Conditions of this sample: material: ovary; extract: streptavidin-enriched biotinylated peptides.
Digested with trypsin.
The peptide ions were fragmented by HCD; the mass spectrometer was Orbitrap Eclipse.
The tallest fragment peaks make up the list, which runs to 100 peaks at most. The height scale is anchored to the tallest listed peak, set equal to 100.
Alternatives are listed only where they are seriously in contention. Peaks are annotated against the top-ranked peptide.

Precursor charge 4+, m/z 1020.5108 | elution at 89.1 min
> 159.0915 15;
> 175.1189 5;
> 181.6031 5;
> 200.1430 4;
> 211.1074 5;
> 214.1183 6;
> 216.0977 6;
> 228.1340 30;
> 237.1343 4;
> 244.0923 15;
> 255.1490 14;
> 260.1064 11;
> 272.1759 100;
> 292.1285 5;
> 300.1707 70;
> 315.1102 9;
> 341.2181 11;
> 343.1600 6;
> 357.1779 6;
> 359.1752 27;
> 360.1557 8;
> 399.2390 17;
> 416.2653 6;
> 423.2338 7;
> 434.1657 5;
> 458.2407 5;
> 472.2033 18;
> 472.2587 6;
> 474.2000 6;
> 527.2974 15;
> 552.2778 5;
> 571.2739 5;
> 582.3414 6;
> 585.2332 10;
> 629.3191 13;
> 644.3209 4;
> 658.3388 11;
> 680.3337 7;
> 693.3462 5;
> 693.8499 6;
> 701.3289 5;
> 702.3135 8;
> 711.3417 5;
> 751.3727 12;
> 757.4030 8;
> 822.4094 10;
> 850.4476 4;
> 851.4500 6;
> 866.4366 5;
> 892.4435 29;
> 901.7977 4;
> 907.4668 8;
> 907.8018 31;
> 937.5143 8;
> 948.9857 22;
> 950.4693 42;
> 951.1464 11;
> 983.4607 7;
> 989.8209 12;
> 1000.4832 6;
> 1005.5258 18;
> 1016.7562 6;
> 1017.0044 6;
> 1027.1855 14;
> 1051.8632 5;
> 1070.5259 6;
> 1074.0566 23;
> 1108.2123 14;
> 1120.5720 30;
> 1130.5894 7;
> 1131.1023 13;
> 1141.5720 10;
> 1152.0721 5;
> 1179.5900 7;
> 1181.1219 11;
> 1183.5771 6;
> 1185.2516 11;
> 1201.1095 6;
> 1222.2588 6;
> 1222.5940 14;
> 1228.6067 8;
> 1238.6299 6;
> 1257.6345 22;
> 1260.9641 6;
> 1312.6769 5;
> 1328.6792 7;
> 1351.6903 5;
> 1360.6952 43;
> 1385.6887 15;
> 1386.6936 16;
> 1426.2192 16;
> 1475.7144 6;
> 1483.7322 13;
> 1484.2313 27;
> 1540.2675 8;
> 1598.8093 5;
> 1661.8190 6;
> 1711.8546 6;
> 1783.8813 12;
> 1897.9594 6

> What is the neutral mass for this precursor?
Multiplying (m/z − 1.00728) by 4 gives a neutral mass of 4078.014 Da.

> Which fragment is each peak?
159.0915 is W immonium, 175.1189 is y1, 214.1183 is internal VN, 216.0977 is internal NE-28, 228.1340 is internal VQ, 237.1343 is internal HV, 244.0923 is internal NE, 260.1064 is internal QM, 272.1759 is a2, 300.1707 is b2, 341.2181 is internal IVQ, 343.1600 is internal VNE, 357.1779 is internal NEL, 359.1752 is internal VQM, 360.1557 is internal LDM, 399.2390 is b3, 423.2338 is y3, 458.2407 is internal VQMV, 472.2033 is internal NELD, 472.2587 is internal IVQM, 474.2000 is internal MVNE, 527.2974 is b4, 552.2778 is y4, 629.3191 is y12(2+), 658.3388 is b5, 680.3337 is y5, 693.3462 is y14(2+), 693.8499 is y14(2+) iso1, 711.3417 is internal PFDTIH, 751.3727 is y6, 757.4030 is b6, 822.4094 is y7, 892.4435 is y18(2+), 907.4668 is y26(3+), 948.9857 is y19(2+), 950.4693 is y9, 951.1464 is y27(3+), 983.4607 is b8-17, 1000.4832 is b8, 1005.5258 is y20(2+), 1027.1855 is y29(3+), 1074.0566 is y21(2+), 1108.2123 is y31(3+), 1120.5720 is y11, 1130.5894 is y22(2+), 1181.1219 is y23(2+), 1228.6067 is b10, 1238.6299 is y24(2+), 1257.6345 is y12, 1328.6792 is y13, 1351.6903 is y26-18(2+), 1360.6952 is y26(2+), 1385.6887 is y14, 1386.6936 is y14 iso1, 1426.2192 is y27(2+), 1483.7322 is y28(2+), 1484.2313 is y28(2+) iso1, 1540.2675 is y29(2+), 1598.8093 is y16, 1661.8190 is y31(2+), 1783.8813 is y18

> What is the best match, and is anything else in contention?
WIVQMVNELDMPFDTIHLIGQNVGAHVAGAAAQEFTR
Confidence: near certain
Alternative assignments: none found